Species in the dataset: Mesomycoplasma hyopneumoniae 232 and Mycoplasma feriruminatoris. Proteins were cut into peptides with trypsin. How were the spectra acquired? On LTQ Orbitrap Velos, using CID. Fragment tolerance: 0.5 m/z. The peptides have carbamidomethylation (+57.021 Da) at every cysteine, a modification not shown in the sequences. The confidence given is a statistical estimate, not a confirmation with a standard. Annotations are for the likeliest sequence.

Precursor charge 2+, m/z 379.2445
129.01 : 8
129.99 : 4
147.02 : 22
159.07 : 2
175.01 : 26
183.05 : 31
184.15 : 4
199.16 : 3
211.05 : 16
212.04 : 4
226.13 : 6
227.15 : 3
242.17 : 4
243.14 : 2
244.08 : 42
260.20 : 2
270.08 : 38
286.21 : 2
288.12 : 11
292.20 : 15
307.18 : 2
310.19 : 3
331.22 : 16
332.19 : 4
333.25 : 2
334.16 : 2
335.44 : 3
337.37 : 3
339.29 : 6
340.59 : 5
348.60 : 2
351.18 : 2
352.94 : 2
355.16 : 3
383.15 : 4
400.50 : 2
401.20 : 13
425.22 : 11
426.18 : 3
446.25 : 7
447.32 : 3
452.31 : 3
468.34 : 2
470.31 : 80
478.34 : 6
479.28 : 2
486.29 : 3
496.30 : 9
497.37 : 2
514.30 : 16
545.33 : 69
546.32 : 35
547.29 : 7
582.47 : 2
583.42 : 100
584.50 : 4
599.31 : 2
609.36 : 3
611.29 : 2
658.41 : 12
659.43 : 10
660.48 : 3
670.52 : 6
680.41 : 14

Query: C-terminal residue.
Lysine, K.

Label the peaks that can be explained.
y5 583.42, y4 470.31, y2 244.08, b3-H2O 270.08, b2 175.01, a2 or y1 147.02, b5 514.30, y5++ 292.20, b4 401.20, b3 288.12, b5-H2O 496.30, y1-H2O 129.01, y3-H2O 339.29, y2-H2O 226.13, y5 M+1 584.50, b4-H2O 383.15, a5 486.29, y4-H2O 452.31, b6 611.29, b5-H2O M+1 497.37

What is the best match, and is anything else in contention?
SSLIIPK
Conf.: 99%

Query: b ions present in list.
b2, b3, b4, b5 and b6.

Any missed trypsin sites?
Missed sites: 0.

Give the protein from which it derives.
Uncharacterized protein (mhp438, Q600L7, Mesomycoplasma hyopneumoniae), residues 15 to 21.